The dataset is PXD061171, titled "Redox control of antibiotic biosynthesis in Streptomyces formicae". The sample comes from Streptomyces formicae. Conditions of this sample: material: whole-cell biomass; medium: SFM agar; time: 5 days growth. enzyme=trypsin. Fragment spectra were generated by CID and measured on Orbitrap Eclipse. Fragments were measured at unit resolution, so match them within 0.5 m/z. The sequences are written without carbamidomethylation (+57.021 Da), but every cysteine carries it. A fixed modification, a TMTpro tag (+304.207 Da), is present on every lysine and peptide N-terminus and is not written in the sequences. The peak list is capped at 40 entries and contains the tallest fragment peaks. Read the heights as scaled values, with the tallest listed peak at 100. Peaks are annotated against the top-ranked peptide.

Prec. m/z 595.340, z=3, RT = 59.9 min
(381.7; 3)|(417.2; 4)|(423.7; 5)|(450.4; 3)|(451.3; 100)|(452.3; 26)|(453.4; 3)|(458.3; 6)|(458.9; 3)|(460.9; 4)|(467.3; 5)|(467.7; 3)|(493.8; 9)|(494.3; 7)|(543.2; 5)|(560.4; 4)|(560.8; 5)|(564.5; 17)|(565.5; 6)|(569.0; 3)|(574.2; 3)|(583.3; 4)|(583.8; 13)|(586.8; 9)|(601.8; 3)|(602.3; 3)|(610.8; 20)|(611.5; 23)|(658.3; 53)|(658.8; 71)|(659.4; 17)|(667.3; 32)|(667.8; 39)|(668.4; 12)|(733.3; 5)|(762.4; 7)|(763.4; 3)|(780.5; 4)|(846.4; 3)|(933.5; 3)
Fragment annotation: y1 at 451.3 | b10-H2O^2+ at 658.3 | b10^2+ at 667.8 | y1 isotope at 452.3 | b9^2+ at 610.8 | y2 at 564.5 | y8^2+ at 583.8 | b7-H2O^2+ at 493.8 | y4-H2O at 762.4 | y2 isotope at 565.5 | b6^2+ at 467.3 | b4 at 733.3 | b5^2+ at 423.7 | b8^2+ at 560.4 | y4 at 780.5 | b5 at 846.4 | b6 at 933.5
Ranked matches:
1) NAQDLSADTIK [near certain]
Modifications: only the fixed ones; Elemental formula: C64[13C]14H132N16[15N]4O26; Explained intensity: 58%; From protein: DNA polymerase III subunit delta (KY5_2680c, A0A291Q824); Position in protein: 77-87; Protein's organism: Streptomyces formicae; Measured neutral mass: 1782.998 Da